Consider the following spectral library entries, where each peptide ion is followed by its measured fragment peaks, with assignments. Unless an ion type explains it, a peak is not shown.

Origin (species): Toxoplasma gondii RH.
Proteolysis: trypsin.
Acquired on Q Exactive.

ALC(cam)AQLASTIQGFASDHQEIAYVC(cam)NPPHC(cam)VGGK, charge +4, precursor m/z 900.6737
101.07: 21 <Q immonium>, 129.10: 31 <y1-H2O>, 133.04: 100 <C(cam) immonium>, 136.08: 58 <Y immonium>, 157.13: 55 <a2>, 185.13: 35 <b2>, 200.10: 26 <int(AQ)>, 204.08: 18 <int(C(cam)A-CO)>, 232.08: 32 <int(C(cam)A)>, 242.15: 19 <int(QL)>
261.16: 24 <y3>, 313.19: 23 <int(AQL)>, 345.16: 86 <b3>, 360.13: 70 <int(C(cam)AQ)>, 416.20: 28 <b4>, 426.21: 30 <y8++>, 473.22: 18 <int(LC(cam)AQ)>, 520.26: 15 <y5>, 544.25: 37 <b5>, 612.78: 13 <y11++>
657.34: 29 <b6>, 728.38: 15 <b7>, 754.37: 30 <y7>, 851.42: 96 <y8>, 958.11: 13 <y26+++>, 958.45: 27 <y26+++ isotope>, 965.46: 29 <y9>, 981.79: 20 <y27+++>, 1084.49: 18 <y19++>, 1120.01: 25 <y20++>
1125.49: 43 <y10>, 1222.06: 52 <y22++>, 1277.57: 39 <y23-NH3++>, 1286.09: 17 <y23++>, 1458.64: 13 <y13>
Confidence in the match: high

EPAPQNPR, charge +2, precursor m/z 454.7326
101.07: 2 <Q immonium>, 141.10: 5 <int(PA-CO)>, 169.10: 5 <int(PA)>, 175.12: 6 <y1>, 198.12: 1 <int(PQ-CO)>, 199.11: 3 <a2>, 209.09: 16 <b2-H2O>, 226.12: 12 <int(PQ)>, 255.14: 3 <y2-NH3>, 272.17: 27 <y2>
297.16: 3 <int(APQ)>, 297.65: 22 <y5-NH3++>, 306.17: 100 <y5++>, 340.16: 7 <int(PQN)>, 341.68: 10 <y6++>, 369.19: 2 <y3-NH3>, 386.21: 25 <y3>, 390.21: 2 <y7++>, 394.21: 3 <int(PAPQ)>, 497.25: 6 <y4-NH3>
514.27: 19 <y4>, 594.30: 2 <y5-NH3>, 611.33: 52 <y5>, 665.34: 1 <y6-NH3>, 682.36: 26 <y6>
Confidence in the match: high

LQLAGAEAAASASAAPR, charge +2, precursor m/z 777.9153
101.07: 3 <Q immonium>, 129.07: 3 <int(AG)>, 175.12: 6 <y1>, 185.13: 4 <int(LA)>, 214.15: 4 <a2>, 225.12: 13 <b2-NH3>, 242.15: 100 <b2>, 255.14: 3 <y2-NH3>, 272.17: 14 <y2>, 313.19: 11 <int(QLA)>
329.15: 4 <int(AGAE)>, 343.21: 7 <y3>, 355.23: 33 <b3>, 398.28: 3 <a4>, 409.24: 2 <b4-NH3>, 414.24: 6 <y4>, 426.27: 7 <b4>, 483.29: 3 <b5>, 501.28: 8 <y5>, 554.33: 4 <b6>
572.31: 8 <y6>, 659.35: 20 <y7>, 683.37: 3 <b7>, 730.38: 28 <y8>, 754.40: 4 <b8>, 768.90: 2 <precursor-H2O++>, 801.42: 34 <y9>, 825.44: 2 <b9>, 872.46: 37 <y10>, 983.49: 3 <y11-H2O>
1001.50: 34 <y11>, 1072.54: 14 <y12>, 1129.56: 51 <y13>, 1200.60: 38 <y14>, 1313.68: 26 <y15>
Confidence in the match: high

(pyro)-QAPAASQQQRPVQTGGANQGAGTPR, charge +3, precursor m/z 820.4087
169.10: 17 <int(AP)>, 240.13: 16 <int(APA)>, 272.17: 23 <y2>, 280.13: 40 <b3>, 351.17: 76 <b4>, 422.20: 29 <b5>, 430.24: 19 <y4>, 509.23: 9 <b6>, 558.30: 27 <y6>, 686.35: 7 <y7>
759.72: 94 <y23+++>, 783.91: 52 <y16++>, 800.40: 15 <y8>, 839.43: 8 <y17-NH3++>, 847.93: 36 <y17++>, 903.44: 19 <y18-NH3++>, 911.96: 51 <y18++>, 928.45: 16 <y10>, 976.00: 42 <y19++>, 985.48: 27 <y11>
1010.49: 16 <y20-H2O++>, 1019.51: 100 <y20++>, 1049.49: 21 <b10>, 1055.04: 40 <y21++>, 1086.52: 19 <y12>, 1410.70: 9 <y15>
Confidence in the match: high

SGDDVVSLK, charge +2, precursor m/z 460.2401
117.07: 74 <a2>, 127.05: 4 <b2-H2O>, 129.10: 23 <y1-H2O>, 130.09: 17 <y1-NH3>, 145.06: 100 <b2>, 147.11: 36 <y1>, 173.06: 7 <int(GD)>, 187.11: 5 <int(VS)>, 215.10: 12 <int(DV)>, 231.06: 4 <int(DD)>
242.19: 4 <y2-H2O>, 260.09: 33 <b3>, 260.20: 21 <y2>, 288.08: 12 <int(GDD)>, 330.13: 13 <int(DDV)>, 347.23: 86 <y3>, 357.10: 11 <b4-H2O>, 375.11: 23 <b4>, 387.15: 5 <int(GDDV)>, 446.30: 75 <y4>
474.18: 5 <b5>, 545.37: 40 <y5>, 660.39: 57 <y6>, 775.42: 78 <y7>, 832.44: 60 <y8>
Confidence in the match: high

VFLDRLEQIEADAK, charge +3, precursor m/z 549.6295
101.07: 2 <Q immonium>, 102.06: 3 <E immonium>, 120.08: 88 <F immonium>, 129.10: 25 <y1-H2O>, 130.09: 13 <y1-NH3>, 147.11: 24 <y1>, 200.14: 8 <y2-H2O>, 201.12: 1 <y2-NH3>, 218.15: 64 <y2>, 219.15: 87 <a2>
243.13: 2 <int(LE)>, 247.14: 29 <b2>, 298.10: 4 <int(EAD-H2O)>, 316.11: 2 <int(EAD)>, 333.18: 9 <y3>, 385.22: 2 <int(LDR)>, 404.21: 12 <y4>, 515.25: 5 <y5-H2O>, 533.25: 13 <y5>, 586.82: 10 <y10++>
635.82: 2 <y11-NH3++>, 644.33: 19 <y11++>, 646.34: 8 <y6>, 691.86: 2 <y12-H2O++>, 692.36: 6 <y12-NH3++>, 700.87: 100 <y12++>, 757.38: 4 <y7-NH3>, 765.40: 3 <y13-H2O++>, 765.89: 4 <y13-NH3++>, 774.40: 59 <y7>
873.48: 5 <b7>, 1001.54: 6 <b8>
Confidence in the match: high